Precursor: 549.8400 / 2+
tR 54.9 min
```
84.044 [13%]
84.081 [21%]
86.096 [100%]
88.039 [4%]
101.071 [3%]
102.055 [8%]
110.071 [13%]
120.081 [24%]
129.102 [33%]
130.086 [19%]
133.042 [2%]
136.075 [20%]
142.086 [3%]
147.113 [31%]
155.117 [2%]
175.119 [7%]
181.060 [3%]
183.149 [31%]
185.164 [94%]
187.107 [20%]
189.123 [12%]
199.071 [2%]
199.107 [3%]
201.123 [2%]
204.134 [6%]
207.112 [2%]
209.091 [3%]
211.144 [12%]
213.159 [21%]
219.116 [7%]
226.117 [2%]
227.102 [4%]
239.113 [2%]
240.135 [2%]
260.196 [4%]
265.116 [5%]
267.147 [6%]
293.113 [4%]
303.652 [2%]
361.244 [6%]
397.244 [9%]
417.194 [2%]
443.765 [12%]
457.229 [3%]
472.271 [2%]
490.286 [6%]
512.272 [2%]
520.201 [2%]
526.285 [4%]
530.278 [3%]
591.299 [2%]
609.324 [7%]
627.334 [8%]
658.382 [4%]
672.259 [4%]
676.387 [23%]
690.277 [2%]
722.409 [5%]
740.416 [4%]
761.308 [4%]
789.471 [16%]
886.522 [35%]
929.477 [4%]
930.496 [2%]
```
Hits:
1. LVPLK(cm)ETIK (0.75)
Observed mass: 1097.665 Da
Fragment annotation: 84.044: immonium E-18 | 84.081: immonium K-17 | 86.096: immonium L/I | 102.055: immonium E | 129.102: y1-18 | 130.086: y1-17 | 147.113: y1 | 183.149: internal PL-28 | 185.164: a2 | 211.144: internal PL | 213.159: b2 | 260.196: y2 | 361.244: y3 | 397.244: internal PLK(cm) | 417.194: internal K(cm)ET | 443.765: y7^2 | 472.271: y4-18 | 490.286: y4 | 526.285: internal PLK(cm)E | 530.278: internal LK(cm)ET | 627.334: internal PLK(cm)ET | 658.382: y5-18 | 676.387: y5 | 740.416: internal PLK(cm)ETI | 789.471: y6 | 886.522: y7

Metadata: Species in the dataset: Caenorhabditis elegans and Homo sapiens. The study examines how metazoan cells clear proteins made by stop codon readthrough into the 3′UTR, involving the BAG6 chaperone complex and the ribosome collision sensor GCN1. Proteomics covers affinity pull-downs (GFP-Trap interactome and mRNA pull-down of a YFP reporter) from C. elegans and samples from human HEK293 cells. Cleavage enzyme: trypsin. Precursors were fragmented using HCD; instrument: Q Exactive HF.